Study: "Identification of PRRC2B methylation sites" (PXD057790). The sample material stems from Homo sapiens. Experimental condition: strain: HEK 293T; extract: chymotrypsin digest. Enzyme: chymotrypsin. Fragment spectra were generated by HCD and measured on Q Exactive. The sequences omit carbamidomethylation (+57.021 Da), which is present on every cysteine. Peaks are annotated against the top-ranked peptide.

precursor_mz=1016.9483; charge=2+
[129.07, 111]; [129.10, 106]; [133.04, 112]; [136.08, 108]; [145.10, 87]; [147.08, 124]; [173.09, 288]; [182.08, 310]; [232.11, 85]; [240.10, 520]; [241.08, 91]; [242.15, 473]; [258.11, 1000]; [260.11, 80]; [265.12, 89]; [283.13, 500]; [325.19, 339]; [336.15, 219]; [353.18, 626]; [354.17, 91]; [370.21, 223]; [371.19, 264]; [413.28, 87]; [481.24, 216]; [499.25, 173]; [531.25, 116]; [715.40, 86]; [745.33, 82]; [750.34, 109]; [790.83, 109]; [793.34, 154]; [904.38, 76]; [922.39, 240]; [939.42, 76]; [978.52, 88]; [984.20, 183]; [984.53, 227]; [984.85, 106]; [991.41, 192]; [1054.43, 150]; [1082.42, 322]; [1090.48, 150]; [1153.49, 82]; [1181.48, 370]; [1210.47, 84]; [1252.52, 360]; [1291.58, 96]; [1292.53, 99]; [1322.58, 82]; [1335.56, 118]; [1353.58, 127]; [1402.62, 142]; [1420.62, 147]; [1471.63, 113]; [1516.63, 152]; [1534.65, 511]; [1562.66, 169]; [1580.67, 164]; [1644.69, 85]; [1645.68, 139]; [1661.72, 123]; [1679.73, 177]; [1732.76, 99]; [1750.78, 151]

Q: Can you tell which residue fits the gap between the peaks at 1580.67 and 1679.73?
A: The gap equals 99.06 and corresponds to valine (V), which has a residue mass of 99.07.

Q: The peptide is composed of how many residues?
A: 17 residues long.

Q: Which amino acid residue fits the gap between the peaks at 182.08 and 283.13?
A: Measured gap 101.05 versus residue mass 101.05: a match to threonine (T).

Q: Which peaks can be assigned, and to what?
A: 182.08 y1 +Y; 283.13 y2 +T; 1322.58 y11; 1534.65 y13 +PD; 258.11 b2 +EQ; 371.19 b3 +I; 499.25 b4 +Q; 481.24 b8++; 1291.58 b11 +TND; 1420.62 b12 +E; 1580.67 b13 +C; 790.83 b13++; 1679.73 b14 +V; 1750.78 b15 +A; 265.12 y2-H2O; 336.15 y3-H2O; 1516.63 y13-H2O; 1644.69 y14-H2O; 1645.68 y14-NH3; 240.10 b2-H2O; 241.08 b2-NH3; 353.18 b3-H2O; 1402.62 b12-H2O; 1562.66 b13-H2O; 1661.72 b14-H2O; 1732.76 b15-H2O; 145.10 int(AT-CO); 173.09 int(AT); 232.11 int(CV-CO); 242.15 int(QI); 260.11 int(CV); 370.21 int(QIQ); 133.04 C(cam) immonium; 136.08 Y immonium

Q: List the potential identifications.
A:
#1 EQIQPDLHTNDECVATY - firm, 99%